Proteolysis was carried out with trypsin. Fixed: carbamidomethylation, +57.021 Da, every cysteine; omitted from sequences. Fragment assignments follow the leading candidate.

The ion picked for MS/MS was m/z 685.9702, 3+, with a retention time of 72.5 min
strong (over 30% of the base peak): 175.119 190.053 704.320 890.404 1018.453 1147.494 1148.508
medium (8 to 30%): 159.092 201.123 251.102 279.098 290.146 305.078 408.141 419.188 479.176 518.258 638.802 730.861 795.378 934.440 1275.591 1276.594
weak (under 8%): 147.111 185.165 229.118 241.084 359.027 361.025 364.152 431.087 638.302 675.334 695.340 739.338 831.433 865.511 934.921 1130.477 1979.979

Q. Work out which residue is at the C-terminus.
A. The residue is arginine (R).

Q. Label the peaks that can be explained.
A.
* 159.092 = imm(W)
* 175.119 = y1
* 190.053 = b1
* 201.123 = internal-EV-CO
* 229.118 = internal-EV
* 241.084 = b2-CH4SO
* 251.102 = internal-DY-CO
* 279.098 = internal-DY
* 290.146 = y2
* 305.078 = b2
* 364.152 = internal-YEA
* 408.141 = internal-DYE
* 419.188 = y3
* 479.176 = internal-DYEA
* 518.258 = y4
* 638.302 = y10++
* 704.320 = y6
* 890.404 = y7
* 1018.453 = y8
* 1130.477 = y9-NH3
* 1147.494 = y9
* 1148.508 = b9-H2O
* 1275.591 = y10
* 1276.594 = y10 13C

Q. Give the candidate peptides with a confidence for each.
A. (ac)-M(ox)DYEALKEQWGEVEDR 0.99

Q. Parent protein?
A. Protein transport protein SEC23 (SMACR_04008, A0A8S8ZPE0), residues 1 to 16.

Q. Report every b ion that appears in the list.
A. b1 and b2.